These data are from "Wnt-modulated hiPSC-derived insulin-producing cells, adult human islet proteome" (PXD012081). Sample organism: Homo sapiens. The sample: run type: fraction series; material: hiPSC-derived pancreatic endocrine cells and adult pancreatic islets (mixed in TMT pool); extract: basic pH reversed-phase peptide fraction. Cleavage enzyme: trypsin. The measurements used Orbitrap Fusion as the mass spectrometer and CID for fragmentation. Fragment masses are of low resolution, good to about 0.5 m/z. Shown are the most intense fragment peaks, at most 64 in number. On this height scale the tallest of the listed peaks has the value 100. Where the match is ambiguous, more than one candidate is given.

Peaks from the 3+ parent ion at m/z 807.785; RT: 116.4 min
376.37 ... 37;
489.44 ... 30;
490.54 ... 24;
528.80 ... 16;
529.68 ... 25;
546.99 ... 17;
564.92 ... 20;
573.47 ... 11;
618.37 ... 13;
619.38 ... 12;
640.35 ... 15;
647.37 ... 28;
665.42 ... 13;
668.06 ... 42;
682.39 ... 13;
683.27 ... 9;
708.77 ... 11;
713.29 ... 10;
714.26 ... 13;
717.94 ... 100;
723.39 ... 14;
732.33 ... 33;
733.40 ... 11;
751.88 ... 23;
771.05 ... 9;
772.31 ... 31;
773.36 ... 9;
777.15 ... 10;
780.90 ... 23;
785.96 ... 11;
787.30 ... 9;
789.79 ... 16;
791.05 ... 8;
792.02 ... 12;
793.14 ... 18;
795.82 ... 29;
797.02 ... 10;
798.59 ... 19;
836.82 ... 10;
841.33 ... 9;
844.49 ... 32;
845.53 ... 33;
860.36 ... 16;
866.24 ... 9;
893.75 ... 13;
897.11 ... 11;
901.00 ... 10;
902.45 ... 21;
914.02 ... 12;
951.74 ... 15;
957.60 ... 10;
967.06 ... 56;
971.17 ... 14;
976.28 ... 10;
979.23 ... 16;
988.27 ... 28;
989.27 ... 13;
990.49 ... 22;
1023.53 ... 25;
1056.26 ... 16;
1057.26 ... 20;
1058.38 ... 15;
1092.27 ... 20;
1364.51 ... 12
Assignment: [+229.1629]-SPPEPEIINQVQQNELK[+229.1629] 99%
Calculated monoisotopic mass: 2420.3317 Da
Intensity explained: 37%
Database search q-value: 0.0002
Taxon: Homo sapiens
Peak assignments:
376.37 y1
489.44 y2
546.99 b8²⁺
618.37 y3
640.35 b4
665.42 y9²⁺
668.06 b10²⁺
714.26 y4-H2O
732.33 y4
733.40 y4 M+1
772.31 b12-H2O²⁺
845.53 b13²⁺
860.36 y5
866.24 b6
902.45 b14²⁺
967.06 b15²⁺
988.27 y6
989.27 y6 M+1
1023.53 b16²⁺